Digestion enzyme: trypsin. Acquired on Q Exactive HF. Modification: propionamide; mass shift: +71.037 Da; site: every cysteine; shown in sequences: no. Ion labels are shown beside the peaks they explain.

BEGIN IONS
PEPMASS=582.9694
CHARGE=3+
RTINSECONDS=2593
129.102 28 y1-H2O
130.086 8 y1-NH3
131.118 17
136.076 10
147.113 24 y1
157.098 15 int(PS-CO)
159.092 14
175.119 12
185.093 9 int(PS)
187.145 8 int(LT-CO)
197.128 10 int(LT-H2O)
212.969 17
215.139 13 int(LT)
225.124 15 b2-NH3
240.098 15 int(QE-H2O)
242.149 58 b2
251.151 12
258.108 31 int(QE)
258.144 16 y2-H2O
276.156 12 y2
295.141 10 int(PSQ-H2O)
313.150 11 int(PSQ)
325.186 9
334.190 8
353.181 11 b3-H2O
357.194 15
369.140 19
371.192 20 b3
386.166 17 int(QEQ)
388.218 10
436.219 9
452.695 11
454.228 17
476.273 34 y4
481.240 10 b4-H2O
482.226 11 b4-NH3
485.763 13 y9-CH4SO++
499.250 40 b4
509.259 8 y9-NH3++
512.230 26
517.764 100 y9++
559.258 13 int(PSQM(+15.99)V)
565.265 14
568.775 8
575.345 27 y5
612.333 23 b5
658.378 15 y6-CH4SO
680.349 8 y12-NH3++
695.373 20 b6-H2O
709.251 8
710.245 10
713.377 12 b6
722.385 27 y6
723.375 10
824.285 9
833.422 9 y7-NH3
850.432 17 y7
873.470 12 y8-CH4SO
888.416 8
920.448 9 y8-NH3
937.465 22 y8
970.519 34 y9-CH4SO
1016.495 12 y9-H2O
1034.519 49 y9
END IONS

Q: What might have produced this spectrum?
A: IQEQLTPSQM(+15.99)VSLEK
Posterior probability: 0.99

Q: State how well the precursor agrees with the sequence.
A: Against the calculated m/z of 582.9696, the error is -0.3 ppm.

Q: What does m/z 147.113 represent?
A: The m/z 147.113 peak is y1, meaning the last residue (K), charge 1+.